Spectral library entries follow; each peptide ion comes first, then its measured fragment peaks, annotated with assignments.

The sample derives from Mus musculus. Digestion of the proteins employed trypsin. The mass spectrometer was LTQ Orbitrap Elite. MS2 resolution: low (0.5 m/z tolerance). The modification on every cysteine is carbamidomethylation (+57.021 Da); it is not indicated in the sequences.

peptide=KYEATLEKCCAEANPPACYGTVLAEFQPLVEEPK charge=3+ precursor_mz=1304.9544
811.51 0.07 <y7>
812.51 0.02 <y7 iso1>
834.93 0.04
836.51 0.03
922.69 0.02
941.46 0.03
960.51 0.02
1001.36 0.02
1075.34 0.03
1086.62 0.07 <y9>
1087.92 0.03
1114.46 0.07
1115.48 0.02
1122.84 0.04
1123.77 1.00
1129.76 0.04
1157.91 0.02
1159.79 0.02
1199.62 0.02
1208.13 0.03
1215.69 0.06
1216.74 0.03
1247.75 0.02
1248.68 0.03
1249.65 0.05
1255.86 0.02
1257.90 0.11 <b22++>
1261.19 0.03
1281.09 0.02
1286.76 0.13 <y11>
1287.76 0.08 <y11 iso1>
1288.94 0.03
1350.01 0.04
1351.15 0.03
1355.88 0.02
1399.88 0.08 <y12>
1400.89 0.08 <y12 iso1>
1401.95 0.05
1414.80 0.05
1476.22 0.02
1483.71 0.02 <b12>
1484.88 0.03
1488.23 0.03
1489.02 0.04
1498.95 0.02 <y13>
1538.99 0.02
1540.44 0.05
1551.67 0.04
1552.31 0.06
1553.04 0.04
1554.90 0.04 <b13>
1555.86 0.02 <b13 iso1>
1600.52 0.03 <b28++>
1652.13 0.06
1657.08 0.06
1657.96 0.04
1659.11 0.02
1668.88 0.29 <b14>
1669.85 0.22 <b14 iso1>
1670.87 0.06
1706.72 0.03
1711.71 0.03
1820.08 0.04 <y16>
1836.64 0.10
Confidence: confident